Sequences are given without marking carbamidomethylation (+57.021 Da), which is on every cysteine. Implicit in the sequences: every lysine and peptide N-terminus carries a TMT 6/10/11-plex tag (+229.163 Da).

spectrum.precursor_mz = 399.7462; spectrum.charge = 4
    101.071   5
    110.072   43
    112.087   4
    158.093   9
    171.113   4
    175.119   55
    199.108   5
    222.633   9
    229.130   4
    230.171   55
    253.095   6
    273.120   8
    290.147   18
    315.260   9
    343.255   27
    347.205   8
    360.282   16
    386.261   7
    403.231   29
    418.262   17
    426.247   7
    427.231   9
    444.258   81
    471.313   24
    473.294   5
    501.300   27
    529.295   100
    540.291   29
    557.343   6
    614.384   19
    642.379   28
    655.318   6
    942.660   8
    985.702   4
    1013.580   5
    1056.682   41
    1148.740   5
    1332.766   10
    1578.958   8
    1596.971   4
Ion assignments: 175.12 is y1; 290.15 is y2; 403.23 is y3; 540.29 is y4; 655.32 is y5; 343.26 is b1; 471.31 is b2; 1056.68 is b5; 158.09 is y1-NH3; 273.12 is y2-NH3; 315.26 is a1; 101.07 is imm Q; 110.07 is imm H; 112.09 is imm R-NH3; 230.17 is whole tag
Ranking:
1. IQLKDHIDR: very strong, 99%
Mods: only the fixed ones; Calculated monoisotopic mass: 1594.9561 Da; Precursor mass error: -0.2 ppm; Bonds covered: 7 of 8; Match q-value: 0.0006; Neutral mass: 1594.956 Da; Order not shown by the fragments: L3-K4

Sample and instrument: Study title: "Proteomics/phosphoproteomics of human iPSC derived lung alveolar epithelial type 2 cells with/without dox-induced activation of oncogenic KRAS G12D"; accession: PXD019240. The sample is from Homo sapiens. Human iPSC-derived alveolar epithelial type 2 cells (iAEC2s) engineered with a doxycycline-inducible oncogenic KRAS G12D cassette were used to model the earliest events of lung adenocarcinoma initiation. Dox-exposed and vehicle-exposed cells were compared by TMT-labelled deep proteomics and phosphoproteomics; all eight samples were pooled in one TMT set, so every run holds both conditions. Sample conditions: strain: iPSC line with NKX2-1 GFP and SFTPC tdTomato reporters; material: iPSC-derived alveolar epithelial type 2 cells; genotype: doxycycline-inducible KRAS G12D in AAVS1; extract: whole proteome; tmt mix: doxycycline vs vehicle. The digesting enzyme was trypsin. Instrument: Q Exactive HF-X. Multiply charged fragments may be listed at their singly charged m/z, since the data were charge-deconvoluted.